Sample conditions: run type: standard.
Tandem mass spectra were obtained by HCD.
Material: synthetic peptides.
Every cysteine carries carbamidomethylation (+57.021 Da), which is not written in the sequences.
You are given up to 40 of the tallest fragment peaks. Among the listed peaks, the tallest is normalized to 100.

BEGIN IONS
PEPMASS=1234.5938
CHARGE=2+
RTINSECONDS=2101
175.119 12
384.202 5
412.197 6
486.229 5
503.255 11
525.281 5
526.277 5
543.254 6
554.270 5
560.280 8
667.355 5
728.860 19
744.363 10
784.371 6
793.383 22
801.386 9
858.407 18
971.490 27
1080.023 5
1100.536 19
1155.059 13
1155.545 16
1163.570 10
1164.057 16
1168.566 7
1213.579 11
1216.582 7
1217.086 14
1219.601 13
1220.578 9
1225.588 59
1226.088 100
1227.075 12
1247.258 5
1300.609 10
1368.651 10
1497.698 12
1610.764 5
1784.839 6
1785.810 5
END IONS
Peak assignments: 175.119 (y1 +R), 503.255 (y5), 560.280 (y6 +G), 744.363 (y8 +PS), 801.386 (y9 +G), 858.407 (y10 +G), 971.490 (y11 +L), 1100.536 (y12 +E), 1300.609 (y14 +AE), 728.860 (y15 2+ +R), 793.383 (y16 2+ +E), 554.270 (b6), 667.355 (b7 +L), 1168.566 (b11), 1368.651 (b13 +AE), 1497.698 (b14 +E), 1610.764 (b15 +L), 486.229 (y5-NH3), 543.254 (y6-NH3), 526.277 (a6), 1225.588 (p-H2O 2+), 1226.088 (p-NH3 2+), 412.197 (int. PAGW), 525.281 (int. PAGWL)
Hits: {"AAPAGWLSEERAEELGGPSGPGSSR": 0.99}
Modified residues: none
Calculated monoisotopic mass: 2467.1728 Da